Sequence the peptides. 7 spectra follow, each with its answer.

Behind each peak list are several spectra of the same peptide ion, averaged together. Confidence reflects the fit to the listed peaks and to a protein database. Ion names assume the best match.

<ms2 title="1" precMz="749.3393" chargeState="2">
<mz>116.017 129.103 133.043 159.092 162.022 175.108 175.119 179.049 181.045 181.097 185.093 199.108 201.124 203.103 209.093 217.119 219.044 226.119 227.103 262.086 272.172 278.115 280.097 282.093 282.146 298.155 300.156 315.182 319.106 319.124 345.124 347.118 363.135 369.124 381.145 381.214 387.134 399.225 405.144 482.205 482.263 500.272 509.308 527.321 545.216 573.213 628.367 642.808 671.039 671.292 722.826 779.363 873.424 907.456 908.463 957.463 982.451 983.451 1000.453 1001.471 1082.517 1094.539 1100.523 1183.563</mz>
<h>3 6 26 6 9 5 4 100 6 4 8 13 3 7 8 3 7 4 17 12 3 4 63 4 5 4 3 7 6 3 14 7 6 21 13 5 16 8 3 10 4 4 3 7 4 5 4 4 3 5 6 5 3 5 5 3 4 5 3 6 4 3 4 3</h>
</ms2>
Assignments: 133.043 imm(C(cam)) | 159.092 imm(W) | 175.108 internal-TT-CO | 179.049 y1 | 181.097 internal-PT-H2O | 185.093 internal-TT-H2O | 199.108 internal-PT | 201.124 internal-TV | 203.103 internal-TT | 217.119 a2 | 227.103 b2-H2O | 262.086 y2-H2O | 280.097 y2 | 282.146 internal-PTT-H2O | 300.156 internal-PTT | 315.182 internal-WK | 319.124 internal-C(cam)W-CO | 347.118 internal-C(cam)W | 363.135 y3-H2O | 381.145 y3 | 387.134 b3-H2O | 399.225 internal-PTTV | 405.144 b3 | 500.272 internal-PTTVT | 573.213 b4-H2O | 779.363 y7 | 907.456 y8 | 908.463 y8 iso1 | 1000.453 b8-H2O
Candidate sequences: {"(ac)-TTC(cam)WKPTTVTTC(cam)": 0.99}

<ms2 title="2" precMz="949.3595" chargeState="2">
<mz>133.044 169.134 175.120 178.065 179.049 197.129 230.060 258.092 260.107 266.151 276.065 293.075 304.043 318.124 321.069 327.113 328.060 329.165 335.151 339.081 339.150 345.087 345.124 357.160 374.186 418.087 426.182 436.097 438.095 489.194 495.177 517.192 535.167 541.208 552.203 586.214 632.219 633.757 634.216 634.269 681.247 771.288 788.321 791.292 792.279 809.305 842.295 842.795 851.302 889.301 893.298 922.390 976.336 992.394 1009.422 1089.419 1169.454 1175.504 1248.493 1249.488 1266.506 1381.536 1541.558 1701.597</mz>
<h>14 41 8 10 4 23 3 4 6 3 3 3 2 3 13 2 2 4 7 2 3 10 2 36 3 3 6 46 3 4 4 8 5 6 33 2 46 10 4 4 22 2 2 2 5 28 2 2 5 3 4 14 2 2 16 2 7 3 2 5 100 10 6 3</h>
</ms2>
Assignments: 133.044 imm(C(cam)) | 169.134 a2 | 175.120 y1 | 197.129 b2 | 258.092 internal-PC(cam) | 260.107 internal-VC(cam) | 276.065 internal-C(cam)D | 293.075 internal-C(cam)C(cam)-CO | 318.124 y2-NH3 | 321.069 internal-C(cam)C(cam) | 327.113 internal-PC(cam)S-H2O | 329.165 a3 | 335.151 y2 | 339.150 b3-H2O | 345.124 internal-PC(cam)S | 357.160 b3 | 436.097 internal-C(cam)C(cam)D | 489.194 a4 | 495.177 y3 | 517.192 b4 | 535.167 internal-VC(cam)C(cam)D | 552.203 y4 | 632.219 b5 | 633.757 y10(2+) | 634.269 y10(2+) iso1 | 681.247 y5 | 771.288 y12(2+) | 791.292 y6-H2O | 792.279 y6-NH3 | 809.305 y6 | 842.295 y13-H2O(2+) | 842.795 y13-NH3(2+) | 851.302 y13(2+) | 889.301 b7 | 922.390 y7 | 976.336 b8 | 992.394 y8-NH3 | 1009.422 y8 | 1089.419 b9 | 1169.454 y9 | 1248.493 y10-H2O | 1249.488 y10-NH3 | 1266.506 y10 | 1381.536 y11 | 1541.558 y12 | 1701.597 y13
Candidate sequences: {"PVC(cam)C(cam)DPC(cam)SLQEGC(cam)C(cam)R": 0.99}

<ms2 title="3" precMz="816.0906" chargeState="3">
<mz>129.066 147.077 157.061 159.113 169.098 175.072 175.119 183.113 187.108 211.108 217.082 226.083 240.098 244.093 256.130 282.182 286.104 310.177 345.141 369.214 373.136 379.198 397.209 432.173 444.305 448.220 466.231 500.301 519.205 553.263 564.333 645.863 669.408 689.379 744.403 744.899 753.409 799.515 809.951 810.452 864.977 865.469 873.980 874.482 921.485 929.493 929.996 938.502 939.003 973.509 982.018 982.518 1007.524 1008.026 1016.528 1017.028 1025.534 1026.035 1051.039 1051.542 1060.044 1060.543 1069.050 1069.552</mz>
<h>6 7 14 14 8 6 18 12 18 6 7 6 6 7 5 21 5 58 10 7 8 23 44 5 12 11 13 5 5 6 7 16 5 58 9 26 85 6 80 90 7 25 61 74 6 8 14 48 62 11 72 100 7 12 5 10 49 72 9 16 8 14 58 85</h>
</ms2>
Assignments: 147.077 internal-SS-CO | 157.061 internal-SS-H2O | 159.113 internal-VS-CO | 169.098 internal-VS-H2O | 175.072 internal-SS | 175.119 y1 | 183.113 a2 | 187.108 internal-VS | 211.108 b2 | 217.082 internal-SE | 282.182 a3 | 310.177 b3 | 345.141 internal-SEQ | 369.214 a4 | 379.198 b4-H2O | 397.209 b4 | 432.173 internal-SSEQ | 444.305 y3 | 466.231 b5-H2O | 500.301 y8(2+) | 553.263 b6-H2O | 564.333 y9(2+) | 645.863 y10(2+) | 669.408 y5-NH3 | 689.379 y11(2+) | 744.403 y12-H2O(2+) | 744.899 y12-NH3(2+) | 753.409 y12(2+) | 799.515 y6 | 809.951 y13(2+) | 810.452 y13(2+) iso1 | 864.977 y14-H2O(2+) | 865.469 y14-NH3(2+) | 873.980 y14(2+) | 874.482 y14(2+) iso1 | 929.493 y15-H2O(2+) | 929.996 y15-NH3(2+) | 938.502 y15(2+) | 939.003 y15(2+) iso1 | 973.509 y16-NH3(2+) | 982.018 y16(2+) | 982.518 y16(2+) iso1 | 1016.528 y17-H2O(2+) | 1017.028 y17-NH3(2+) | 1025.534 y17(2+) | 1026.035 y17(2+) iso1 | 1060.044 y18-H2O(2+) | 1060.543 y18-NH3(2+) | 1069.050 y18(2+) | 1069.552 y18(2+) iso1
Candidate sequences: {"Q(pyro)VVSSSEQLQSYQAEIIELRR": 0.99}

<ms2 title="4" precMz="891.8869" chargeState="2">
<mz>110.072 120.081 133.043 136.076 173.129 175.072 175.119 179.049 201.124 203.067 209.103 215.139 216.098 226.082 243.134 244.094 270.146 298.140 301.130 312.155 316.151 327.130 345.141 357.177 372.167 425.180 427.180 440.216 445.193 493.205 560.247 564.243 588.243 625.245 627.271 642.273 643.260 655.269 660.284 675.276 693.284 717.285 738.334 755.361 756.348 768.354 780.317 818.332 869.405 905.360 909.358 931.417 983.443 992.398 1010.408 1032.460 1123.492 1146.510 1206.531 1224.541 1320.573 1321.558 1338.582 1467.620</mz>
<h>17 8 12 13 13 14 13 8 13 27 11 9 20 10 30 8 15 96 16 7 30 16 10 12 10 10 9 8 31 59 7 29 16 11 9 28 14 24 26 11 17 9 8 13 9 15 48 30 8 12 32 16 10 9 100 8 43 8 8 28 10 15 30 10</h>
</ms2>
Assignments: 110.072 imm(H) | 136.076 imm(Y) | 173.129 internal-SL-CO | 175.072 a2 | 201.124 internal-SL | 203.067 b2 | 209.103 internal-AH | 215.139 internal-TL | 216.098 internal-NT | 226.082 internal-EN-H2O | 243.134 internal-LE | 244.094 internal-EN | 298.140 b3-H2O | 301.130 internal-HY | 316.151 b3 | 327.130 internal-ENT-H2O | 345.141 internal-ENT | 357.177 internal-LEN | 372.167 internal-AHY | 425.180 internal-SEAH | 427.180 b4-H2O | 445.193 b4 | 493.205 y4 | 564.243 y5 | 642.273 b6-H2O | 643.260 b6-NH3 | 660.284 b6 | 675.276 y6-H2O | 693.284 y6 | 755.361 b7-H2O | 756.348 b7-NH3 | 780.317 y7 | 909.358 y8 | 992.398 y9-H2O | 1010.408 y9 | 1123.492 y10 | 1206.531 y11-H2O | 1224.541 y11 | 1320.573 y12-H2O | 1321.558 y12-NH3 | 1338.582 y12 | 1467.620 y13
Candidate sequences: {"DSLENTLTESEAHYSS": 0.99}

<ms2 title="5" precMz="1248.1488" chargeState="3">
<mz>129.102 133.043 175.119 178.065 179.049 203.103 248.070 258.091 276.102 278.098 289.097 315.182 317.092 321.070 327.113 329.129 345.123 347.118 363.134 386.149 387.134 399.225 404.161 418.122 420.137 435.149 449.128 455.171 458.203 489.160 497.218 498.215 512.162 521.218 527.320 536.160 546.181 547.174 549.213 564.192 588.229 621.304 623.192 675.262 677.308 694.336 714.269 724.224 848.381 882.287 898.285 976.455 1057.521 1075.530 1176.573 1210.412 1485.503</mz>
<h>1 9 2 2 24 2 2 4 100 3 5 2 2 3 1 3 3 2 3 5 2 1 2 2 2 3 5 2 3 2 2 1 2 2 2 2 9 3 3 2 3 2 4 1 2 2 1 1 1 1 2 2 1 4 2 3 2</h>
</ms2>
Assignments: 133.043 imm(C(cam)) | 179.049 y1 | 203.103 b2 | 248.070 internal-C(cam)S | 258.091 y2-H2O | 276.102 y2 | 289.097 internal-C(cam)Q | 315.182 internal-WK | 321.070 internal-C(cam)C(cam) | 329.129 internal-PAC(cam) | 345.123 b3-H2O | 347.118 internal-C(cam)W | 363.134 b3 | 386.149 y3-H2O | 387.134 y3-NH3 | 399.225 internal-PTTV | 404.161 y3 | 418.122 internal-PC(cam)C(cam) | 420.137 internal-C(cam)C(cam)V | 449.128 internal-C(cam)C(cam)Q | 489.160 internal-PAC(cam)C(cam) | 521.218 a4 | 536.160 internal-SC(cam)C(cam)Q | 546.181 y4-H2O | 549.213 b4 | 564.192 y4 | 588.229 internal-PAC(cam)C(cam)V | 675.262 internal-PAC(cam)C(cam)VS | 677.308 b5 | 714.269 internal-PC(cam)C(cam)QPA | 724.224 y5 | 898.285 y7 | 976.455 b8 | 1057.521 b9-H2O | 1075.530 b9 | 1176.573 b10 | 1485.503 y12
Candidate sequences: {"TTC(cam)WKPTTVTTC(cam)SSTPC(cam)C(cam)QPAC(cam)C(cam)VSSC(cam)C(cam)QPC(cam)": 0.90}

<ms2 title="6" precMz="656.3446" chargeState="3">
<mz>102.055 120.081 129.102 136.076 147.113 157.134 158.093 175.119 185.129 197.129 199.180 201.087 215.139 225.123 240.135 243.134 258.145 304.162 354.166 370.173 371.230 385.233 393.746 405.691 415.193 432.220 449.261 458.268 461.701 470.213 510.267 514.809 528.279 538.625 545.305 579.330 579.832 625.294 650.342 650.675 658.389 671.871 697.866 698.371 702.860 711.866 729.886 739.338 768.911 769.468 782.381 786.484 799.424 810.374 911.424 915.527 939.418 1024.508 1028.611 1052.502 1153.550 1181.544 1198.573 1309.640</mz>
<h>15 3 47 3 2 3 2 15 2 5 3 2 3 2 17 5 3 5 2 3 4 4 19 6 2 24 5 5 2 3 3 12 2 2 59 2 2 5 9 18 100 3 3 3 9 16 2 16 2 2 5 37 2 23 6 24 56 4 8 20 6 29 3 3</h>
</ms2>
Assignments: 102.055 imm(E) | 158.093 y1-NH3 | 175.119 y1 | 197.129 a2 | 201.087 internal-AE | 215.139 internal-LE-CO | 225.123 b2 | 240.135 internal-EK-H2O | 243.134 internal-LE | 258.145 internal-EK | 304.162 y2 | 354.166 b3 | 370.173 b6(2+) | 371.230 internal-LEK | 385.233 y6-NH3(2+) | 393.746 y6(2+) | 405.691 b7(2+) | 415.193 y3-NH3 | 432.220 y3 | 449.261 y7-H2O(2+) | 458.268 y7(2+) | 461.701 b8-NH3(2+) | 470.213 b8(2+) | 510.267 b4 | 514.809 y8(2+) | 528.279 y4-NH3 | 538.625 y13(3+) | 545.305 y4 | 579.330 y9(2+) | 579.832 y9(2+) iso1 | 625.294 b5 | 650.342 p-H2O(3+) | 650.675 p-NH3(3+) | 658.389 y5 | 671.871 y11(2+) | 702.860 b12-H2O(2+) | 711.866 b12(2+) | 739.338 b6 | 782.381 a7 | 786.484 y6 | 810.374 b7 | 911.424 a8 | 915.527 y7 | 939.418 b8 | 1024.508 a9 | 1028.611 y8 | 1052.502 b9 | 1153.550 a10 | 1181.544 b10 | 1309.640 b11
Candidate sequences: {"Q(pyro)LERDNAELEKLIQER": 0.99}

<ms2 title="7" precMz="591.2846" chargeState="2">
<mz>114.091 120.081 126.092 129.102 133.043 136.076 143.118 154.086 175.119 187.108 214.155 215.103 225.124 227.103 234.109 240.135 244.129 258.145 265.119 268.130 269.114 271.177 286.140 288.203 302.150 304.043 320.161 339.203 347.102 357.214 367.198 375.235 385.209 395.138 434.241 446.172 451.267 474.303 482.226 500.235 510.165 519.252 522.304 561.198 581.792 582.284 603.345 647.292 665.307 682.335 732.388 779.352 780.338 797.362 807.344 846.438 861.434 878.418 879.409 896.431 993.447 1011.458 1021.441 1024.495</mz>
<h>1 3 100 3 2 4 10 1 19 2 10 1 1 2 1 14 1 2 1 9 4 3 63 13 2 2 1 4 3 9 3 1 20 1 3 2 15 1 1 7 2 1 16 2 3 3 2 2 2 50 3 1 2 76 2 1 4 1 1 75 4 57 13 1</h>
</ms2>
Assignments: 133.043 imm(C(cam)) | 136.076 imm(Y) | 143.118 a1 | 175.119 y1 | 187.108 internal-DV-CO | 215.103 internal-DV | 258.145 a2 | 268.130 b2-H2O | 269.114 b2-NH3 | 271.177 y2-NH3 | 286.140 b2 | 288.203 y2 | 347.102 internal-DC(cam)A | 357.214 a3 | 367.198 b3-H2O | 385.209 b3 | 395.138 internal-C(cam)AY | 434.241 y3-NH3 | 446.172 internal-VDC(cam)A | 451.267 y3 | 482.226 b4-H2O | 500.235 b4 | 510.165 internal-DC(cam)AY | 522.304 y4 | 582.284 p-H2O(2+) | 665.307 y5-NH3 | 682.335 y5 | 779.352 y6-H2O | 780.338 y6-NH3 | 797.362 y6 | 878.418 y7-H2O | 879.409 y7-NH3 | 896.431 y7 | 993.447 y8-H2O | 1011.458 y8
Candidate sequences: {"(ac)-KDVDC(cam)AYLR": 0.98}

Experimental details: Species sampled: Homo sapiens. Fragmented using HCD.